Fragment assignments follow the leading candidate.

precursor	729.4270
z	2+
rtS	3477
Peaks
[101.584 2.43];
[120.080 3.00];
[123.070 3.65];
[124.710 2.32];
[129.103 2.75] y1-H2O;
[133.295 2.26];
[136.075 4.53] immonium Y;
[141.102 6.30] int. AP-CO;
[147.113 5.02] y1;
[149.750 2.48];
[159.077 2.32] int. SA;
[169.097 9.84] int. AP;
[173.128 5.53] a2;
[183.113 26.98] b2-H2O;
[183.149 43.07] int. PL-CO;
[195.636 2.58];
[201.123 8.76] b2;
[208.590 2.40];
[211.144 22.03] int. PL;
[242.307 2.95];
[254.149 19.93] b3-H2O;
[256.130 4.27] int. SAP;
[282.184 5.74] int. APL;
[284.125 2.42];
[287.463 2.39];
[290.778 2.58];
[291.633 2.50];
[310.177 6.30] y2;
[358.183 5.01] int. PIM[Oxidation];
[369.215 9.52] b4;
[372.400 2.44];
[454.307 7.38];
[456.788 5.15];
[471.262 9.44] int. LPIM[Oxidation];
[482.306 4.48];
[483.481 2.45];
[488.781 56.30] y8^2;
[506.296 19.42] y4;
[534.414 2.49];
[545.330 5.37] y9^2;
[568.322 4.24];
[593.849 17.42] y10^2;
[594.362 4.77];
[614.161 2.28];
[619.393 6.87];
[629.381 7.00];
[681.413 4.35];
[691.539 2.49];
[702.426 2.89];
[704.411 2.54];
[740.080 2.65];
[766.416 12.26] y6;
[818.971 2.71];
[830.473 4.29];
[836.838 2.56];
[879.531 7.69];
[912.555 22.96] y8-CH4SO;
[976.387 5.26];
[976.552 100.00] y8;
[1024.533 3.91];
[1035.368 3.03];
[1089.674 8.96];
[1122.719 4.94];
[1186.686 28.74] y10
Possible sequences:
1. LSAPLPIM[Oxidation]LPVYK | firm, 99%
Modified residues: oxidation on M8
Elemental formula: C70H116N14O17S
Monoisotopic mass: 1456.8364 Da
Explained intensity: 76%
Source protein: Glycerol-3-phosphate dehydrogenase, mitochondrial (GPD2, P43304)
Protein positions: 154-166
Protein's organism: Homo sapiens

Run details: Taxon: Homo sapiens. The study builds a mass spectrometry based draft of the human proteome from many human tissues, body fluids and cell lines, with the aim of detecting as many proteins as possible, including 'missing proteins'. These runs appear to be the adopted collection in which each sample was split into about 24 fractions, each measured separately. Precursor fragmentation: HCD.